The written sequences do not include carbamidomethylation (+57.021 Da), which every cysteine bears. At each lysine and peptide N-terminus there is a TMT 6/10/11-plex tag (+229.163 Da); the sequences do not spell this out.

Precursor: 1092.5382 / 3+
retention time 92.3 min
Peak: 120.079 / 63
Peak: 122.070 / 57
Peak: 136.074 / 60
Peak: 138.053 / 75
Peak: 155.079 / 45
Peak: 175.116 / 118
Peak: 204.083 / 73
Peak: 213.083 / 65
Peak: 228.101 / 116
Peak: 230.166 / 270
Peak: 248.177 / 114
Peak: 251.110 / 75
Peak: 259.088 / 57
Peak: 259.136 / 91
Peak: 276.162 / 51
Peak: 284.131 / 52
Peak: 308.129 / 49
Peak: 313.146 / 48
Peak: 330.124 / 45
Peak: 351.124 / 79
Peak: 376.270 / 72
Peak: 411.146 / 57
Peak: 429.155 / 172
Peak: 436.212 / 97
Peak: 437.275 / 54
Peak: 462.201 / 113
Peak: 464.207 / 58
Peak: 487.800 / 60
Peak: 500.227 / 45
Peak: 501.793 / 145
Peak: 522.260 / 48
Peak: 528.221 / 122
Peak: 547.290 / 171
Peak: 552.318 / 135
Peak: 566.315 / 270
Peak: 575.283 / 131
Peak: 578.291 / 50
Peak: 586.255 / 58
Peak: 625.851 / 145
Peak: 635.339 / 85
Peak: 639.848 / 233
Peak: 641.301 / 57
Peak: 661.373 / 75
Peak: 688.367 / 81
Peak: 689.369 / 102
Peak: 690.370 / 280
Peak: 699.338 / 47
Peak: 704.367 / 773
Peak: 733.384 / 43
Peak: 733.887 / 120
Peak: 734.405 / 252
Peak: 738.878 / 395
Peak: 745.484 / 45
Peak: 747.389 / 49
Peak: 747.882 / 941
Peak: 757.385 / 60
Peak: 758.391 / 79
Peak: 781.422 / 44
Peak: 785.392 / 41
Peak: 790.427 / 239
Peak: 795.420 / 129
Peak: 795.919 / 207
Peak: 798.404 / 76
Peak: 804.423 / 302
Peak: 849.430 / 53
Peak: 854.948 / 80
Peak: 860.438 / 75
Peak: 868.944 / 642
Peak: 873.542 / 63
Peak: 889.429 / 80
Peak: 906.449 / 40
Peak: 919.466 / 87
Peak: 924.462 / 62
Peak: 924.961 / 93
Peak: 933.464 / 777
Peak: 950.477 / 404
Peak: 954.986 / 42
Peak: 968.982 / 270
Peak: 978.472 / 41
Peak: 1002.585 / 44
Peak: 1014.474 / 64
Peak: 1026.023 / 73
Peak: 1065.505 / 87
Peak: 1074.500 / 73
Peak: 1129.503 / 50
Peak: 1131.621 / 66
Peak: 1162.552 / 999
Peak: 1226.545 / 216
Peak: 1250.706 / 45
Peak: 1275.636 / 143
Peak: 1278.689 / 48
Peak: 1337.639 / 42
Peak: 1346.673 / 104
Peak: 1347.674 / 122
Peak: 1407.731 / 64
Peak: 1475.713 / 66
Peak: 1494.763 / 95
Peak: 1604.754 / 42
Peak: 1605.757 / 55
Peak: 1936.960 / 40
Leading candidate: GTKQEEFESIEEALPDTDVLYM(ox)TR [99%]
Chemical formula: C137[13C]8H229N31[15N]2O50S; Theoretical neutral mass: 3274.6321 Da; Mass error: -12.0 ppm; Explained intensity: 73%; Cleavages seen: 19 of 23; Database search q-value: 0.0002; Species: Mus musculus
Ion assignments: 175.116 y1; 276.162 y2; 586.255 y4; 699.338 y5; 798.404 y6; 1014.474 y8; 1129.503 y9; 1226.545 y10; 745.484 b3; 873.542 b4; 437.275 b4(2+); 1002.585 b5; 501.793 b5(2+); 1131.621 b6; 566.315 b6(2+); 1278.689 b7; 639.848 b7(2+); 1407.731 b8; 704.367 b8(2+); 1494.763 b9; 747.882 b9(2+); 804.423 b10(2+); 868.944 b11(2+); 933.464 b12(2+); 1936.960 b13; 968.982 b13(2+); 259.136 y2-NH3; 522.260 y4-CH4SO; 635.339 y5-CH4SO; 734.405 y6-CH4SO; 849.430 y7-CH4SO; 950.477 y8-CH4SO; 1065.505 y9-CH4SO; 1162.552 y10-CH4SO; 1275.636 y11-CH4SO; 1346.673 y12-CH4SO; 1475.713 y13-CH4SO; 1604.754 y14-CH4SO; 738.878 b9-H2O(2+); 795.420 b10-H2O(2+); 860.438 b11-NH3(2+); 924.462 b12-H2O(2+); 213.083 PD internal; 259.088 EE internal; 330.124 EEA internal; 429.155 PDTD internal; 528.221 PDTDV internal; 641.301 PDTDVL internal; 120.079 imm(F); 136.074 imm(Y); 230.166 cleaved tag; 795.919 b10-H2O(2+) isotope; 924.961 b12-H2O(2+) isotope; 1347.674 y12-CH4SO isotope; 1605.757 y14-CH4SO isotope

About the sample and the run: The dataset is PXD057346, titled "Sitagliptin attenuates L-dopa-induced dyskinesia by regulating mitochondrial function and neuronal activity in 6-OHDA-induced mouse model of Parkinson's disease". Sample source (organism): Mus musculus. Recorded for this sample: run type: fraction series; material: striatum; mixed conditions: vehicle + L-dopa and sitagliptin + L-dopa; fraction: fraction 07. The proteins had been digested by trypsin. The instrument in this experiment was Orbitrap Exploris 240; ions were fragmented by HCD.